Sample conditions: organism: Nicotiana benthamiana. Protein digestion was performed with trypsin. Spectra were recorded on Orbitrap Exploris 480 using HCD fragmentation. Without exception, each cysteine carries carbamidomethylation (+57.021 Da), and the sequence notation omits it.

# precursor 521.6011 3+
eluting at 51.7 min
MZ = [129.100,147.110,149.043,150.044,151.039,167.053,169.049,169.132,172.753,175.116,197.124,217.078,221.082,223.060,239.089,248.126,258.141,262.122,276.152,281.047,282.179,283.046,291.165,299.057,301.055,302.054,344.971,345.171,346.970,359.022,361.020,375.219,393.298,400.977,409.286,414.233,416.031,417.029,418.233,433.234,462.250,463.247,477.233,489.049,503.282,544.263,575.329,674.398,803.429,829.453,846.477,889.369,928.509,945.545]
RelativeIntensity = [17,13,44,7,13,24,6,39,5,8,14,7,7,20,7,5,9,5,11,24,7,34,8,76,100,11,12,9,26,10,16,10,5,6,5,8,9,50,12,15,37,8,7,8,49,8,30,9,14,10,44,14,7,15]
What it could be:
  KTDAQSEEVISVEK (0.45)
  KTDAQSEEVLSVEK (0.45)
Measured neutral mass: 1561.781 Da
What each peak is for the leading candidate:
y4 462.250
y5 575.329
y1-H2O 129.100
b8 889.369
y7 803.429
y1 147.110
y2 276.152
y3 375.219
b3 345.171
y6 674.398
y2-H2O 258.141
b5 544.263